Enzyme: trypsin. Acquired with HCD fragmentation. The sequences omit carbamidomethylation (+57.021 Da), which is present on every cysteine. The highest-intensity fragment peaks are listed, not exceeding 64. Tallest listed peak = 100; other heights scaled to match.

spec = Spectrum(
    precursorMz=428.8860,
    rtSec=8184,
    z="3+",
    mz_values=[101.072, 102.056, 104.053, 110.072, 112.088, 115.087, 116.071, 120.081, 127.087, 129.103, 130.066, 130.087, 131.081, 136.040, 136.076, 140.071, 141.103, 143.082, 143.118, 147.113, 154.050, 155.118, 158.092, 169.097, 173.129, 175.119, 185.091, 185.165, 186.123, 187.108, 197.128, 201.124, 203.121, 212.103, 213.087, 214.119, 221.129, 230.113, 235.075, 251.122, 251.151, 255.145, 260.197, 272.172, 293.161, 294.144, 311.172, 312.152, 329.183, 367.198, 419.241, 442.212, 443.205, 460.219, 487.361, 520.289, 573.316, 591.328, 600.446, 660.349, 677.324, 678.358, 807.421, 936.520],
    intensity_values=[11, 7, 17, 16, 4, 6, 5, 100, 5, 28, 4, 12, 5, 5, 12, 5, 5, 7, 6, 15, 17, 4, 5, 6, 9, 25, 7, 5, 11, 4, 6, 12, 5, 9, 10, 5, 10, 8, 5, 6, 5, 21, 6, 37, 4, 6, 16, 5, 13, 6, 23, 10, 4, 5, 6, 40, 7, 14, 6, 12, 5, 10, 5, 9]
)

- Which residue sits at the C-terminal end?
  Arginine, written R.

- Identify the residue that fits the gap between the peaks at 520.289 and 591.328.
  Subtraction gives 71.039, which matches the residue mass of alanine (A) (71.037).

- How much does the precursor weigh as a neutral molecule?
  1283.636 Da, which is the difference m/z − 1.00728 multiplied by 3.

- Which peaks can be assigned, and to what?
  175.119 (y1+), 272.172 (y2+), 419.241 (y3+), 520.289 (y4+), 591.328 (y5+), 678.358 (y6+), 230.113 (b2+), 329.183 (b3+), 460.219 (b4+), 158.092 (y1-NH3+), 255.145 (y2-NH3+), 573.316 (y5-H2O+), 660.349 (y6-H2O+), 807.421 (y7-H2O+), 212.103 (b2-H2O+), 213.087 (b2-NH3+), 311.172 (b3-H2O+), 312.152 (b3-NH3+), 442.212 (b4-H2O+), 101.072 (a1+), 173.129 (TV-CO internal), 201.124 (TV internal), 104.053 (imm M), 112.088 (imm R-NH3), 120.081 (imm F)

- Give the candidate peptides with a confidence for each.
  {"QTVMFSATFPR": "99%"}

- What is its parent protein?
  Probable ATP-dependent RNA helicase DDX46 (DDX46, Q7L014), residues 555 to 565.